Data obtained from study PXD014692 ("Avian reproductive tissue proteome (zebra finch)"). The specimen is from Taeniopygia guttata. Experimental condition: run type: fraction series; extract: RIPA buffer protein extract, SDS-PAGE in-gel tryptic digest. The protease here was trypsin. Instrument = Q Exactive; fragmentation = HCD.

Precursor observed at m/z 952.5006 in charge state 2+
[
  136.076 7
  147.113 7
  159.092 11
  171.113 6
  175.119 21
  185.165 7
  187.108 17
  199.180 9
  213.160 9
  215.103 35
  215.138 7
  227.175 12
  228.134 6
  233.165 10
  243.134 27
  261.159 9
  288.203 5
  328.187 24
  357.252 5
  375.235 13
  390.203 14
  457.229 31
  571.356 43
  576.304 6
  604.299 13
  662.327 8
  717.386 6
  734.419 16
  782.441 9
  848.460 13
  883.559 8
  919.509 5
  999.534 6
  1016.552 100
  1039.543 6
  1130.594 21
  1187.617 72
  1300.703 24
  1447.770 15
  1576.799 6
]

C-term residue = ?
Arginine [R].

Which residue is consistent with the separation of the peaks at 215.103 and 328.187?
gap=113.084; residue=leucine or isoleucine (L/I); residue mass=113.084

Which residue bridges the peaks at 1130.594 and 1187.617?
A difference of 57.023 is observed; it matches glycine (G), residue mass 57.021.

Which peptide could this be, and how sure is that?
DVLEFLGNPANYPVSIR [confident, 99%]

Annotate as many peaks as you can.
{"1016.552": "y9", "1187.617": "y11", "571.356": "y5", "215.103": "b2", "457.229": "b4", "243.134": "int. LE", "1300.703": "y12", "328.187": "b3", "175.119": "y1", "1130.594": "y10", "187.108": "a2", "734.419": "y6", "1447.770": "y13", "390.203": "int. LEF", "604.299": "b5", "848.460": "y7", "375.235": "y3", "233.165": "int. FL-CO", "213.160": "int. VL", "261.159": "int. FL", "215.138": "int. LE-CO", "185.165": "int. VL-CO", "136.076": "immonium Y", "1576.799": "y14", "717.386": "b6", "576.304": "a5", "999.534": "y9-NH3", "171.113": "int. LG", "919.509": "y8", "288.203": "y2"}